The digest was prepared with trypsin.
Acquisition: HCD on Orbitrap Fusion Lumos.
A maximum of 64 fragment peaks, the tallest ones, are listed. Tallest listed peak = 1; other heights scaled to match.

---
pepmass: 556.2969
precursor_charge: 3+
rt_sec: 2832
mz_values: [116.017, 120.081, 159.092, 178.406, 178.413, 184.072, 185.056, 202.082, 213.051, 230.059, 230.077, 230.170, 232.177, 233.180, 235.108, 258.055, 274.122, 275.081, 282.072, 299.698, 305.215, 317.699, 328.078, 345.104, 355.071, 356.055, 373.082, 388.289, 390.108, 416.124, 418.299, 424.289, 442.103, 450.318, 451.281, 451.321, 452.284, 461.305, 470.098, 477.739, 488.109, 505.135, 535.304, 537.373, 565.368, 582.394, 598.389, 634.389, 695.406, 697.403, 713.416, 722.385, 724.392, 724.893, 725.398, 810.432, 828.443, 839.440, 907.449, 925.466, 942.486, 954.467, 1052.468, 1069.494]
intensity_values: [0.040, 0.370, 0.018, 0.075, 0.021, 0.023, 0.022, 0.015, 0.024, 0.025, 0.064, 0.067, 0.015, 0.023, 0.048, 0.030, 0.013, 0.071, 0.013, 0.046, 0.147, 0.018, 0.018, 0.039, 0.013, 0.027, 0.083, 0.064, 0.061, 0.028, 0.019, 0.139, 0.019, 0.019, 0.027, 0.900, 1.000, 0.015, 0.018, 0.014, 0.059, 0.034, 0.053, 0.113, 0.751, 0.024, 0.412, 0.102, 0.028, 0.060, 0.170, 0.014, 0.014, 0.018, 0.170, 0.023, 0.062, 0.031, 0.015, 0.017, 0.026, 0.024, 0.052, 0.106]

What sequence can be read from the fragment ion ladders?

Precursor m/z 556.2969 at 3+ works out to 1665.869 Da neutral mass.

y series, read from the C-terminus, starting from water plus a proton (19.018):
y1 451.321: +432.303 = K(+304.21)
y2 598.389: +147.068 = F
y3 713.416: +115.027 = D
y4 828.443: +115.027 = D
y5 942.486: +114.043 = N
How far from the last y ion to MH+? 724.39 = residues left unassigned

b series, N-terminal end first, starting from the mass of a proton (1.007):
b1 452.284: +451.277 = F with the terminal +304.21
b2 565.368: +113.084 = L/I
b3 725.398: +160.030 = C(+57.02)
b4 839.440: +114.042 = N
b5 954.467: +115.027 = D
b6 1069.494: +115.027 = D
What is left from the last b ion to MH+ less water: 579.37 = a gap that fits F + K(+304.21) (order open)

It matches [TMTpro]-FIC[Carbamidomethyl]NDDFK[TMTpro], which is 1665.868 Da by calculation. Caveat: nothing in these steps tells L from I.

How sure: almost certain
Annotation: y1 at 451.321 | y2 at 598.389 | y2(2+) at 299.698 | y3 at 713.416 | y4 at 828.443 | y5 at 942.486 | b1 at 452.284 | b2 at 565.368 | b3 at 725.398 | b4 at 839.440 | b5 at 954.467 | b6 at 1069.494 | y3-18 at 695.406 | y4-18 at 810.432 | y5-17 at 925.466 | b6-17 at 1052.468 | a1 at 424.289 | a2 at 537.373 | a3 at 697.403 | int(ND-28) at 202.082 | int(ND) at 230.077 | int(IC[Carbamidomethyl]) at 274.122 | int(C[Carbamidomethyl]N) at 275.081 | int(NDD) at 345.104 | int(C[Carbamidomethyl]ND) at 390.108 | int(C[Carbamidomethyl]NDD) at 505.135 | imm. F at 120.081 | intact tag at 305.215